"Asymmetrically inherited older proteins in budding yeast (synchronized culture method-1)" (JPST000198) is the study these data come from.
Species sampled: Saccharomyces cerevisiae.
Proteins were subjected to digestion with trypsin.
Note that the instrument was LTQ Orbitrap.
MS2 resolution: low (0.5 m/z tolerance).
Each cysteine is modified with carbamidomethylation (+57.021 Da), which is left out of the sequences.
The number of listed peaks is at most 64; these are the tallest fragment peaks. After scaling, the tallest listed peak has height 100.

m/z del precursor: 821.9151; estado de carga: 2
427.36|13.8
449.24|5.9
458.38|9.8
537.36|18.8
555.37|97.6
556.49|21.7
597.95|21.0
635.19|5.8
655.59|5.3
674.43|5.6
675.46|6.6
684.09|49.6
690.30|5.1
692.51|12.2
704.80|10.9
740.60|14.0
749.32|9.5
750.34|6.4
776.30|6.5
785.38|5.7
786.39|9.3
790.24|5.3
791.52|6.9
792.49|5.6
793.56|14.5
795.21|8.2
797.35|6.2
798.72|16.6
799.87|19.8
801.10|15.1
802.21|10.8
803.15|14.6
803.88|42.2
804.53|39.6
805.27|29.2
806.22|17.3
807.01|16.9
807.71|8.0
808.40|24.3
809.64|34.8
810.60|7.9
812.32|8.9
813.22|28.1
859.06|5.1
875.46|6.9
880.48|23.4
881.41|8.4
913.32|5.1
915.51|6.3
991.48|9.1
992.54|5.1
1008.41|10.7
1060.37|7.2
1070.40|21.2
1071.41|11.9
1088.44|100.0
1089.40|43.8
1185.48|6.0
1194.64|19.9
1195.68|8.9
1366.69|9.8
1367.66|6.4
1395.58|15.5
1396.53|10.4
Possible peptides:
#1 YLGDWQSTHPPITK (prob. 99%)
Modifications: none
Monoisotopic mass: 1641.8151 Da
Precursor error: +0.3 ppm
Explained intensity: 57%
From protein: Mitochondrial-processing peptidase subunit alpha (MAS2, P11914)
Position in protein: 219-232
Organism: Saccharomyces cerevisiae
Precursor neutral mass: 1641.816 Da
Ion assignments: 458.38 y4, 555.37 y5, 692.51 y6, 793.56 y7, 880.48 y8, 1008.41 y9, 1194.64 y10, 597.95 y10²⁺, 655.59 y11²⁺, 1366.69 y12, 684.09 y12²⁺, 740.60 y13²⁺, 449.24 b4, 635.19 b5, 1088.44 b9, 1185.48 b10, 1395.58 b12, 537.36 y5-H2O, 674.43 y6-H2O, 991.48 y9-NH3, 1070.40 b9-H2O, 813.22 p-H2O²⁺, 556.49 y5 iso1, 881.41 y8 iso1, 992.54 y9-NH3 iso1, 1089.40 b9 iso1, 1195.68 y10 iso1, 1396.53 b12 iso1